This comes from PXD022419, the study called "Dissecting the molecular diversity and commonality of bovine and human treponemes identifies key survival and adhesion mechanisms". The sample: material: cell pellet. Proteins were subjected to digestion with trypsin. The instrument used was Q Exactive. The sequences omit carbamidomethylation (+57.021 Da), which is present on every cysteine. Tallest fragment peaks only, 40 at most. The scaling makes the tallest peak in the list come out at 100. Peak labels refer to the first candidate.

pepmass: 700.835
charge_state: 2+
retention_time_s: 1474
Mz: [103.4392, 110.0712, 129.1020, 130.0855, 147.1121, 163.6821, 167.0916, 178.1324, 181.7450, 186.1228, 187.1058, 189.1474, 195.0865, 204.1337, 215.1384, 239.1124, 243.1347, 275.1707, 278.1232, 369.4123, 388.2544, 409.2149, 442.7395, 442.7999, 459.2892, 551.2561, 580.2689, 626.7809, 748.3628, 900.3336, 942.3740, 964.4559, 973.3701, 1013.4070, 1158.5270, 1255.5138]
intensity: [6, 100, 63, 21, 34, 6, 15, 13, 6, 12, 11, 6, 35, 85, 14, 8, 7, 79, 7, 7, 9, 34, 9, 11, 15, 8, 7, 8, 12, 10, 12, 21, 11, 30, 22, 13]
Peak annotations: 147.11 (y1+), 204.13 (y2+), 275.17 (y3+), 388.25 (y4+), 459.29 (y5+), 964.46 (y10+), 551.26 (y11++), 1158.53 (y12+), 243.13 (b2+), 942.37 (b9+), 1013.41 (b10+), 129.10 (y1-H2O+), 130.09 (y1-NH3+), 186.12 (y2-H2O+), 187.11 (y2-NH3+), 215.14 (a2+), 167.09 (int. GH-CO), 195.09 (int. GH), 239.11 (int. HT), 110.07 (imm(H))
Plausible peptides:
- IEGHTDSSDALAGK, probability 99%
Modifications: none
Chemical formula: C57H93N17O24
Monoisotopic mass: 1399.6579 Da
Bonds covered: 8 of 13
Order not fixed by the main ion series: I1-E2, T5-D9